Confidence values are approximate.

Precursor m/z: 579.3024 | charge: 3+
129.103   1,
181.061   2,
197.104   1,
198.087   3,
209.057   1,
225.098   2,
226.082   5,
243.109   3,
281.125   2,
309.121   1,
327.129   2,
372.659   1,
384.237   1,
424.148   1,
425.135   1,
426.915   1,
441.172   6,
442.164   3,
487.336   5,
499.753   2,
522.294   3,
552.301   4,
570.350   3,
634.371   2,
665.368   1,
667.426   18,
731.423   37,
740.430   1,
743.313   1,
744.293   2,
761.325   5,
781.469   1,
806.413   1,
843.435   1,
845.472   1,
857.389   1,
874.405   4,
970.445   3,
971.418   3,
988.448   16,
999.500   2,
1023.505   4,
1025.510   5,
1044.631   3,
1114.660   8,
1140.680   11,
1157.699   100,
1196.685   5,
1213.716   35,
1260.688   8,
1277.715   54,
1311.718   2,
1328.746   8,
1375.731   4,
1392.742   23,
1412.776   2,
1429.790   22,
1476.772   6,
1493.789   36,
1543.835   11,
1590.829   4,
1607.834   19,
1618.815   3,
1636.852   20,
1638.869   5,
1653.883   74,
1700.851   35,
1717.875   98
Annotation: {"y4+": 487.336, "y5+": 634.371, "y6+": 731.423, "y7+": 845.472, "y9+": 1114.660, "y10+": 1277.715, "y11+": 1392.742, "y12+": 1493.789, "y13+": 1607.834, "b2+": 243.109, "y6-CH4SO+": 667.426, "y7-CH4SO+": 781.469, "y10-CH4SO+": 1213.716, "y10-NH3+": 1260.688, "y11-CH4SO+": 1328.746, "y12-CH4SO+": 1429.790, "y12-NH3+": 1476.772, "y13-CH4SO+": 1543.835, "b2-H2O+": 225.098, "b2-NH3+": 226.082, "b3-NH3+": 327.129, "b4-H2O+": 441.172, "b6-NH3+": 761.325, "b7-NH3+": 874.405, "b8-NH3+": 988.448, "int(RLN)": 384.237}
Possible peptides:
1) QNTDYRLNPM[+15.9949]LRKA (prob. 99%)
Precursor error: +1.1 ppm
Share of listed intensity explained: 45%
Protein's organism: Homo sapiens
Precursor neutral mass: 1734.885 Da
Order taken from the database: R6-L7, L11-A14

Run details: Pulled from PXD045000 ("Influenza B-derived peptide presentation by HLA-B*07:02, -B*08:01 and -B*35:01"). The specimen is from Homo sapiens. Experimental condition: strain: C1R.B*07:02; material: B-lymphoblastoid cells; genotype: transfected with HLA-B*07:02; treatment: uninfected; extract: HLA class I peptides immunopurified with W6/32 antibody; fraction: pool 5. No protease was added before measurement. Run on Q Exactive.